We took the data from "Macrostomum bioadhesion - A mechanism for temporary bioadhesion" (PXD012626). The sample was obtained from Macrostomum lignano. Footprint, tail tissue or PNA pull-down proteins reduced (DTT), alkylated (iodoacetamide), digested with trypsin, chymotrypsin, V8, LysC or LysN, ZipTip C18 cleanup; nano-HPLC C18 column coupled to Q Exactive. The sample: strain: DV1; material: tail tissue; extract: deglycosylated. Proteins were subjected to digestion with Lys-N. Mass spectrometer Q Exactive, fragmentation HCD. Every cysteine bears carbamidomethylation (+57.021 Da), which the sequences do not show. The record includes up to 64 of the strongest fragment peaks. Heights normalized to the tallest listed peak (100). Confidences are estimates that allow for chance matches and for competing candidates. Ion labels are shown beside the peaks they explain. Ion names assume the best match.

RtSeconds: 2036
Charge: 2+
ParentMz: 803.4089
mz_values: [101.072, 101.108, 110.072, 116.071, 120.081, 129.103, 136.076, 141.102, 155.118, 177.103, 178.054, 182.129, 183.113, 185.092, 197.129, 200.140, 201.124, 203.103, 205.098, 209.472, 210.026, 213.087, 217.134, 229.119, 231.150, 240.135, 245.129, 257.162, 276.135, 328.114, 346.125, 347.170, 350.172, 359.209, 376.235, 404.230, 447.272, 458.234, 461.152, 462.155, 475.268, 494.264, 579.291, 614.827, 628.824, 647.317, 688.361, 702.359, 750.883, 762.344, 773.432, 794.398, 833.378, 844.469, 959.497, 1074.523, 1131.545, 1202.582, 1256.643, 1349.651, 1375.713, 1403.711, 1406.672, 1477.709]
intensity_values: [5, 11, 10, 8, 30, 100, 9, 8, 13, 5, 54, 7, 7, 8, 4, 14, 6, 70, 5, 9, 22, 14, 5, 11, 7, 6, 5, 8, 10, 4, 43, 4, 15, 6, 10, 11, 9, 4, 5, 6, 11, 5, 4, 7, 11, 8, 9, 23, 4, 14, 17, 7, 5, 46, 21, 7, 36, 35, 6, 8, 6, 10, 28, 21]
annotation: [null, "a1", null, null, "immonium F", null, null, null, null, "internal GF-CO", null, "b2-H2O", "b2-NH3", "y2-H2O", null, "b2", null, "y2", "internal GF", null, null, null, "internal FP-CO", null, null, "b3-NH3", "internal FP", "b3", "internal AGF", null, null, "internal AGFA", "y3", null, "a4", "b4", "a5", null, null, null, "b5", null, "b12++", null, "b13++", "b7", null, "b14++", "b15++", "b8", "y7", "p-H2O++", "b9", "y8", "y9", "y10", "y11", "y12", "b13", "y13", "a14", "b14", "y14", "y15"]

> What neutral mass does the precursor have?
1604.803 Da, i.e. (m/z − 1.00728) × 2.

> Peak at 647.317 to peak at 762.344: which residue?
gap=115.027; residue=aspartate (D); residue mass=115.027

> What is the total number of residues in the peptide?
16 amino acid residues.

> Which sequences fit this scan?
KAGFAGDDAPRAVFPS, firm, 99%

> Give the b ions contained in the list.
b2, b3, b4, b5, b7, b8, b9, b12, b13, b14 and b15.

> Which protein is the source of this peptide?
Sulfotransfer_1 domain-containing protein (A0A1I8G819), residues 637 to 652; it is shared, with other genes numbering 28.